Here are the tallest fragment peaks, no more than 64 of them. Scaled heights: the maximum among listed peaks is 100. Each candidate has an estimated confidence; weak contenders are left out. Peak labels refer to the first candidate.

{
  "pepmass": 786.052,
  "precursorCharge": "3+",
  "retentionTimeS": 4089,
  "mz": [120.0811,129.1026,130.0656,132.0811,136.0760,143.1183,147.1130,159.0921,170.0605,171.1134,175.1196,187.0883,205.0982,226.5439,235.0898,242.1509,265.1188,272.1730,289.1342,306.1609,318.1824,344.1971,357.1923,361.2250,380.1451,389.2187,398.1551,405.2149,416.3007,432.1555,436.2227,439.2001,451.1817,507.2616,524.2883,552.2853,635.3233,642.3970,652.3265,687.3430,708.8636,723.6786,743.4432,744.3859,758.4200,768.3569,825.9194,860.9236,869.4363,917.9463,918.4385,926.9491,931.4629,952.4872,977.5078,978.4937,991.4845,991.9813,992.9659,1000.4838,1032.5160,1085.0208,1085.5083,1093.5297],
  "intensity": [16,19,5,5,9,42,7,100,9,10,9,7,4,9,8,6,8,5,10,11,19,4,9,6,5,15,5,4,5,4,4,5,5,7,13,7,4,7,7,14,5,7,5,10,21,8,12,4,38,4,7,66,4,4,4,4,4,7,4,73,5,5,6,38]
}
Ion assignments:
- 120.08: imm. F
- 136.08: imm. Y
- 143.12: a2
- 159.09: imm. W
- 171.11: b2
- 175.12: y1
- 357.19: b3
- 416.30: y3
- 642.40: y5
- 652.33: y10++
- 708.86: y11++
- 743.44: y6
- 744.39: y12++
- 825.92: y13++
- 860.92: y14-NH3++
- 869.44: y14++
- 917.95: y15-H2O++
- 918.44: y15-NH3++
- 926.95: y15++
- 991.48: y16-H2O++
- 991.98: y16-H2O++ M+1
- 1000.48: y16++
- 1032.52: y8
- 1093.53: y17++
Proposed sequence: GIWFDSYAIRDC[+57.0215]ETPEKLR
Confidence: 99%
Modified residues: carbamidomethylation on C12
Elemental formula: C105H158N28O32S
Theoretical neutral mass: 2355.1318 Da
Explained intensity: 62%
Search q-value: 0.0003
Protein match: Glycosyl hydrolase-like 10 domain-containing protein (Ferpe_1019, H9UC85)
Protein positions: 321-339
Organism: Fervidobacterium pennivorans
Neutral mass: 2355.134 Da

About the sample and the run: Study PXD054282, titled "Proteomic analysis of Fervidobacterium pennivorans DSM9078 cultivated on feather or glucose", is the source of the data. Organism of origin: Fervidobacterium pennivorans DSM 9078. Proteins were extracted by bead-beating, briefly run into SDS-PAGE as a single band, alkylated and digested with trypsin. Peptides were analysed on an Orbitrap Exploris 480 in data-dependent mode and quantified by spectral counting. Experimental condition: strain: DSM 9078; genome: CP003260. The digesting enzyme was trypsin. Note that the instrument was Orbitrap Exploris 480.